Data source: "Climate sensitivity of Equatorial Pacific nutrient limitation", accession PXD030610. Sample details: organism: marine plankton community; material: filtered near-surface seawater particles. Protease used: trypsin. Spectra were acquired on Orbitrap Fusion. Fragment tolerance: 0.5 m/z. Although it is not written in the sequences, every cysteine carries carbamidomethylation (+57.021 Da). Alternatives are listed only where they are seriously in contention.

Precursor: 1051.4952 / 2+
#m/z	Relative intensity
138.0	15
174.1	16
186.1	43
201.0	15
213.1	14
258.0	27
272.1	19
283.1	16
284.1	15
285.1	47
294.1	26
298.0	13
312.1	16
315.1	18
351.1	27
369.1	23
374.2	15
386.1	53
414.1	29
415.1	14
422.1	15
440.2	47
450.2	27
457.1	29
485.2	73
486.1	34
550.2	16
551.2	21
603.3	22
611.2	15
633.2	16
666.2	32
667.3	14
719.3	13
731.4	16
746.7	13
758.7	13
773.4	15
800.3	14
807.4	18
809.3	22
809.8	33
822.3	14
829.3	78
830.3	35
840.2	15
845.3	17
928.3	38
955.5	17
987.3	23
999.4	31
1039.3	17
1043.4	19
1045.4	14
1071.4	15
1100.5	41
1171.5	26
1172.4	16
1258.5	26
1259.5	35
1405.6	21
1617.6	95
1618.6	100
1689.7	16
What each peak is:
y2 +FK	294.1
y4 +QE	551.2
y5 +D	666.2
y6 +Y	829.3
y7 +V	928.3
y8 +A	999.4
y9 +T	1100.5
y10 +A	1171.5
y11 +S	1258.5
y12 +F	1405.6
y14 +PD	1617.6
y14^2	809.8
y15^2 +A	845.3
b3 +VGQ	285.1
b4 +E	414.1
b5 +A	485.2
y14-H2O^2	800.3
a4	386.1
a5	457.1
p-NH3^2	1043.4
y5+i	667.3
y6+i	830.3
y10+i	1172.4
y14+i	1618.6
Peptide: VGQEAPDFSATAVYDQEFK (very strong, 99%)
Modified residues: none; Monoisotopic mass: 2100.9640 Da; Precursor error: +5.6 ppm; Intensity explained: 54%; Order not fixed by the main ion series: V1-Q3, P6-D7, Q16-E17, F18-K19